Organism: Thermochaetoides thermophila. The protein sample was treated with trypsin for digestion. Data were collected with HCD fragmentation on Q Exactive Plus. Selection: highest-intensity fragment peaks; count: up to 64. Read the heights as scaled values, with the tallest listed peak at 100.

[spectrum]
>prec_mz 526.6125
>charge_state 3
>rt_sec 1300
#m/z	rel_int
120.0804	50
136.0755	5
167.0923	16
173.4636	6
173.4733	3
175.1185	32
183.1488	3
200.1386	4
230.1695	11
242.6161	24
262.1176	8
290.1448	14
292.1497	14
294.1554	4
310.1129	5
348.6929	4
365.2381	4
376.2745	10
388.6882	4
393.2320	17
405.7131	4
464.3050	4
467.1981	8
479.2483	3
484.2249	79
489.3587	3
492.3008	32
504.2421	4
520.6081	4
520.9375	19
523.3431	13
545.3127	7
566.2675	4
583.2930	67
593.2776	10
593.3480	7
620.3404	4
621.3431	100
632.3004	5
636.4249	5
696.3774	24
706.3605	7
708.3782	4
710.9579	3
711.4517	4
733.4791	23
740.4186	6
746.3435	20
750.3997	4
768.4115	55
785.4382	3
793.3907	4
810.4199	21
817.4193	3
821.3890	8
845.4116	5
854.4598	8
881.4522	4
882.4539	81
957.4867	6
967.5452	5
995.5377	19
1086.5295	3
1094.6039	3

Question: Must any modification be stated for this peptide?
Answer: Yes, as follows: a TMT 6/10/11-plex tag on the N-terminus and carbamidomethylation on H8.

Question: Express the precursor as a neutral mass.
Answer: Evaluating 3 × (m/z − 1.00728) gives 1576.816 Da.

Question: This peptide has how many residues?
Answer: 10 residues long.

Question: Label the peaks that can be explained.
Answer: 120.0804 (immonium F) | 136.0755 (immonium Y) | 175.1185 (y1) | 230.1695 (intact tag) | 242.6161 (y3++) | 262.1176 (int(FN)) | 290.1448 (y2) | 292.1497 (y4++) | 294.1554 (int(VH[+57.0215])) | 310.1129 (int(H[+57.0215]D)) | 348.6929 (y5++) | 365.2381 (a1) | 393.2320 (b1) | 405.7131 (y6++) | 464.3050 (a2) | 467.1981 (y3-NH3) | 479.2483 (y7++) | 484.2249 (y3) | 492.3008 (b2) | 504.2421 (int(EFNL)) | 520.6081 (p-H2O+++) | 520.9375 (p-NH3+++) | 566.2675 (y4-NH3) | 583.2930 (y4) | 593.3480 (a3) | 621.3431 (b3) | 696.3774 (y5) | 740.4186 (a4) | 750.3997 (b4-H2O) | 768.4115 (b4) | 793.3907 (y6-NH3) | 810.4199 (y6) | 854.4598 (a5) | 882.4539 (b5) | 957.4867 (y7) | 967.5452 (a6) | 995.5377 (b6) | 1086.5295 (y8) | 1094.6039 (b7)

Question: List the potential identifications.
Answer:
#1 [+229.1629]-YVEFNLVH[+57.0215]DR [very likely]

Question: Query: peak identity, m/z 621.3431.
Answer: Assignment for m/z 621.3431: b3, i.e. the first 3 residues (YVE), charge 1+.

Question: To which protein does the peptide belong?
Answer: coproporphyrinogen oxidase (CTHT_0005000, G0RY10, Chaetomium thermophilum), residues 276 to 285.

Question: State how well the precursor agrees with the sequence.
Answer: Calculated m/z: 526.6140; error: -2.8 ppm.

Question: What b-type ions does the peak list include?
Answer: b1, b2, b3, b4, b5, b6 and b7.